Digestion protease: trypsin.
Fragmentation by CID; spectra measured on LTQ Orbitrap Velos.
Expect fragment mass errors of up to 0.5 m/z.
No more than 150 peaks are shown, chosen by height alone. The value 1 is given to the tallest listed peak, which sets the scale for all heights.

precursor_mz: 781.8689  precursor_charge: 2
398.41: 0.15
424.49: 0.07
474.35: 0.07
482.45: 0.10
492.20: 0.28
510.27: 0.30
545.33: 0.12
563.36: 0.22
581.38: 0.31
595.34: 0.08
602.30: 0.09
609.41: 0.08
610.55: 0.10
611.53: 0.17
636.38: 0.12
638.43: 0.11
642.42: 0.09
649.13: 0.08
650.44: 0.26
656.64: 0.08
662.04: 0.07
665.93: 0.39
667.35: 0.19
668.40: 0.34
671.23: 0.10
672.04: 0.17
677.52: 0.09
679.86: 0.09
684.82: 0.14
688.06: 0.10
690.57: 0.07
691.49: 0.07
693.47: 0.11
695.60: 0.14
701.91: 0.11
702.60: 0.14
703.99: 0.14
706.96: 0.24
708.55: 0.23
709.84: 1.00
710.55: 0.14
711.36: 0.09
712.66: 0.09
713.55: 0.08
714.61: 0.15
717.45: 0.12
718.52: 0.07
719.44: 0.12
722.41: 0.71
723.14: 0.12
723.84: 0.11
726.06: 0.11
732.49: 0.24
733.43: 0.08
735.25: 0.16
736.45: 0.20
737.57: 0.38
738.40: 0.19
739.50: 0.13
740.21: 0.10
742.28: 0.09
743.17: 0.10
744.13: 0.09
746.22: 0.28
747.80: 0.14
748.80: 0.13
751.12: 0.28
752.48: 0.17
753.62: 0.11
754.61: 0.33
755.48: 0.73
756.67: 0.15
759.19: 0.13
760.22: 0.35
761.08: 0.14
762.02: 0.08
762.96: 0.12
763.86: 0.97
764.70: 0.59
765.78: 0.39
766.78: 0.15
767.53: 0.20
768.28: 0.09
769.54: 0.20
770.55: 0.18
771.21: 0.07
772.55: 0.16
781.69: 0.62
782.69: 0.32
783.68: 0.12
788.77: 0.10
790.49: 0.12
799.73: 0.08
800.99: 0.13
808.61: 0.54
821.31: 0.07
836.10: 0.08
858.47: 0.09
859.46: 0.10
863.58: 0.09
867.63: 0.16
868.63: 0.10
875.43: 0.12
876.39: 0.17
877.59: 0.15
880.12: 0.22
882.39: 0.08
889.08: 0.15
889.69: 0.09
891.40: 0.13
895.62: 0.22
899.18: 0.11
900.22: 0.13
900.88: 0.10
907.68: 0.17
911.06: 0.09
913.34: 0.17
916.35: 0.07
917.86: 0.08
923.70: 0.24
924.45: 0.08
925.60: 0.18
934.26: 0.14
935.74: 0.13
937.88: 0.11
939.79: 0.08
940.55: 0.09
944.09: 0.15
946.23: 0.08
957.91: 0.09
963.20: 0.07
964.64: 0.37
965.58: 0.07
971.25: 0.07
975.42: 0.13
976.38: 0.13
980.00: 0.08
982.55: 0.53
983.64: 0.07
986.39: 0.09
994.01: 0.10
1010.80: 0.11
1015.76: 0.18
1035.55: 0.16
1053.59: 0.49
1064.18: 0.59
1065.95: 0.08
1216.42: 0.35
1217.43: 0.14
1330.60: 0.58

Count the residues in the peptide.
Its length is 17 residues.

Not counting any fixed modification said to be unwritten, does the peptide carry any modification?
Modifications to report: none.

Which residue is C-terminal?
Threonine, written T.

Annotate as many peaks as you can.
581.38,y6+
668.40,y7+ +S
755.48,y8+ +S
925.60,y10+ +GL
982.55,y11+ +G
1053.59,y12+ +A
638.43,b7+
1330.60,b15+
510.27,b5+ or y5+
563.36,b6-H2O+ or y6-H2O+
1035.55,b12-H2O+ or y12-H2O+
756.67,y8+ isotope
983.64,y11+ isotope

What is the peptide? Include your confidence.
TTSGYAGGLSSAYGGLT
Posterior probability: 0.99

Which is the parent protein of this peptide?
Keratin, type II cytoskeletal 8 (KRT8, P05787), residues 415 to 431.

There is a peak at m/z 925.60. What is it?
That peak, m/z 925.60, is y10+: the last 10 residues (GLSSAYGGLT), charge 1+.

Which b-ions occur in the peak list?
b7 and b15.